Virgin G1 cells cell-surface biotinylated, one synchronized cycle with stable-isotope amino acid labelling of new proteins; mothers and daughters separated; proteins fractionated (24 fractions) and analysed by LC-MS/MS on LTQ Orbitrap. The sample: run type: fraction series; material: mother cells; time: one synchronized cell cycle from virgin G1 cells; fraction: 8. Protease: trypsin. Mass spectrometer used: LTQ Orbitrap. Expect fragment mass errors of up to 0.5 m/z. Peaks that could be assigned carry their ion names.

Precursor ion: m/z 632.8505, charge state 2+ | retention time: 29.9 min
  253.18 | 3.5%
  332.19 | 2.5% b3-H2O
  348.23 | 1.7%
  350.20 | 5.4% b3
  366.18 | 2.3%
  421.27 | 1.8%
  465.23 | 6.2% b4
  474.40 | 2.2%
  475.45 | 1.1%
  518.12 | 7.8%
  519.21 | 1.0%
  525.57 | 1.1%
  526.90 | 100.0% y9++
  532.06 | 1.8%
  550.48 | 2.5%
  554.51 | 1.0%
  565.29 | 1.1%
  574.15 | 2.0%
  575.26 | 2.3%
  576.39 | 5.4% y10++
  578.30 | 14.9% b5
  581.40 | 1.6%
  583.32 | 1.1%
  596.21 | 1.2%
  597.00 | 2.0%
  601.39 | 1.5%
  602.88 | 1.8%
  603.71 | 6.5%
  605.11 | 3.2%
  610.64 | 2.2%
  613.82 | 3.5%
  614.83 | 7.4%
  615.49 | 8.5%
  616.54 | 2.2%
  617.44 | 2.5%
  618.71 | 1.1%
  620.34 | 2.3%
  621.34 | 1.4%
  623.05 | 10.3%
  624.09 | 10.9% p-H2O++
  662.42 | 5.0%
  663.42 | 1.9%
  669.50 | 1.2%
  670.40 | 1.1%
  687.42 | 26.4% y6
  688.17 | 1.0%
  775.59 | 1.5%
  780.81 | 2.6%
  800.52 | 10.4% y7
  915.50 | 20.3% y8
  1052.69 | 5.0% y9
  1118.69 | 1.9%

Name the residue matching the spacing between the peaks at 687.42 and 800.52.
Gap of 113.10 observed, consistent with residue mass 113.08 for leucine or isoleucine (L/I).

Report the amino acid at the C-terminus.
Lysine [K].

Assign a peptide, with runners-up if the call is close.
IVHDIPINSEK
How sure: 99%
Other contenders: none in contention

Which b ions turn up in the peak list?
b3, b4 and b5.

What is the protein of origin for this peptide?
ATP-dependent RNA helicase DBP7 (DBP7, P36120), residues 327 to 337.

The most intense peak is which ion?
What appears at m/z 526.90 is y9++, namely the last 9 residues (HDIPINSEK), charge 2+.

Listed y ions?
y6, y7, y8, y9 and y10.